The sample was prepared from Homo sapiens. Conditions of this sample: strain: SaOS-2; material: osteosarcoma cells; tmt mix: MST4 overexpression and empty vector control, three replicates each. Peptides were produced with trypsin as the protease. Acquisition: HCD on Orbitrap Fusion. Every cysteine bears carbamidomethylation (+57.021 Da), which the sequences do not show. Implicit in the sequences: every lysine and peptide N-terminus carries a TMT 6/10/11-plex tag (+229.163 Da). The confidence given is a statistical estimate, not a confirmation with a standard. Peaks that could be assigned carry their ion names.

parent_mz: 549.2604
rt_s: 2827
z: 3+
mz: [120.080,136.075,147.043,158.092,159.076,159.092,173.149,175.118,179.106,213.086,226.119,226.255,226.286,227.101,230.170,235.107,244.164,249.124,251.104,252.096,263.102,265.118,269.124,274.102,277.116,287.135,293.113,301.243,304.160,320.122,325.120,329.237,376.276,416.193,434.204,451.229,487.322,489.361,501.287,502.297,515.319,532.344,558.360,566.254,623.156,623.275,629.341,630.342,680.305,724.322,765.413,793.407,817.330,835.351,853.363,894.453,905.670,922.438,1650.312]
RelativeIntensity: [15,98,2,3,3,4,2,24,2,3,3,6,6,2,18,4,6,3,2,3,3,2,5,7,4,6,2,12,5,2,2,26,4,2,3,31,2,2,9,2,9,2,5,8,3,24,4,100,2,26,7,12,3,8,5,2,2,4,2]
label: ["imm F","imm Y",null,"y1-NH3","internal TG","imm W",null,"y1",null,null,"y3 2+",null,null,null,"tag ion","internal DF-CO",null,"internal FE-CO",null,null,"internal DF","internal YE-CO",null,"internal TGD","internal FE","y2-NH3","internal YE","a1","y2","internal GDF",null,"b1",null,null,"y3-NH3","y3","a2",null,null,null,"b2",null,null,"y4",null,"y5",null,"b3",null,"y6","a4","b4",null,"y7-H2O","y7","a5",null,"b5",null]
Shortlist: {"VWDYETGDFER": "99%"}
Precursor mass error: -1.8 ppm
Matched intensity: 86%
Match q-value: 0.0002
Protein: Platelet-activating factor acetylhydrolase IB subunit beta (PAFAH1B1, P43034)
Observed mass: 1644.759 Da